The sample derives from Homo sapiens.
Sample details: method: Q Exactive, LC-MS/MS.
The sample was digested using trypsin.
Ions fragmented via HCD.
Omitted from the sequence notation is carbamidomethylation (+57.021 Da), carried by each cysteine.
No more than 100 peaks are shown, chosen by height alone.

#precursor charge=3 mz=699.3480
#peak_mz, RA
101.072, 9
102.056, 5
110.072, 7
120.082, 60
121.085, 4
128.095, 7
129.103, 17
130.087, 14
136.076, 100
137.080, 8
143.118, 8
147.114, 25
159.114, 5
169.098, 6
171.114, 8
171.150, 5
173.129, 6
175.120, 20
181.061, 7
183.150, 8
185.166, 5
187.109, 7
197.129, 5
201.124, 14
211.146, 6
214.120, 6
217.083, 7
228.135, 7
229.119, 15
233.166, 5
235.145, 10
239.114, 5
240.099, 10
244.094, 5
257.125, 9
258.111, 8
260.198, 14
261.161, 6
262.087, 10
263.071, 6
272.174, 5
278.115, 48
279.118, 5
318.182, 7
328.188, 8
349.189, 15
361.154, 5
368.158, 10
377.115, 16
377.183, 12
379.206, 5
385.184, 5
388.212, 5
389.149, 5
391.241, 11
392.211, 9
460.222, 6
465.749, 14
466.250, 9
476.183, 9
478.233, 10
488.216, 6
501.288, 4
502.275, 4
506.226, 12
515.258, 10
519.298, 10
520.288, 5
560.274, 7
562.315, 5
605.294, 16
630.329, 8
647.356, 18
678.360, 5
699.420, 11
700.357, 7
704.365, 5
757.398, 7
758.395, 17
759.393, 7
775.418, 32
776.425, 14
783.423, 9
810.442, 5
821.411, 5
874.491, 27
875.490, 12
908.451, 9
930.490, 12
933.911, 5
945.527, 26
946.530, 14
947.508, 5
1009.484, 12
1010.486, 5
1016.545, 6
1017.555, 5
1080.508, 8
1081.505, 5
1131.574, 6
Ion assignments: 101.07: immonium Q, 102.06: immonium E, 129.10: y_1-H2O, 130.09: y_1-NH3, 136.08: immonium Y, 137.08: immonium Y isotope, 143.12: internal-AV-CO, 147.11: y_1, 171.11: internal-AV, 201.12: internal-VE-CO, 214.12: internal-VN, 228.14: internal-VQ, 229.12: internal-VE, 257.13: internal-QQ, 258.11: internal-DAA, 260.20: y_2, 262.09: internal-NM[+15.9949], 263.07: internal-M[+15.9949]D, 278.12: b_3, 279.12: b_3 isotope, 328.19: internal-VEV, 349.19: a_4, 361.15: internal-VNM[+15.9949], 377.12: internal-NM[+15.9949]D, 377.18: b_4, 385.18: internal-QQQ, 388.21: y_6 2+, 391.24: y_3, 460.22: internal-VVNM[+15.9949], 476.18: internal-VNM[+15.9949]D, 478.23: a_5, 488.22: b_5-H2O, 501.29: y_4-H2O, 502.28: y_4-NH3, 506.23: b_5, 519.30: y_4, 605.29: b_6, 630.33: y_5-NH3, 647.36: y_5, 704.37: b_7, 758.40: y_6-NH3, 759.39: y_6-NH3 isotope, 775.42: y_6, 776.43: y_6 isotope, 874.49: y_7, 875.49: y_7 isotope, 945.53: y_8, 946.53: y_8 isotope, 1131.57: y_10
Possible identities:
1) GGYVEVVNM[+15.9949]DAAVQQQMLK (prob. 99%)
Molecular formula: C89H146N24O30S2; Theoretical neutral mass: 2095.0078 Da; Precursor error: +6.8 ppm; Source protein: Alanine aminotransferase 1 (GPT, P24298); Measured neutral mass: 2095.022 Da; Order not shown by the fragments: G1-Y3, N8-M9, D10-A11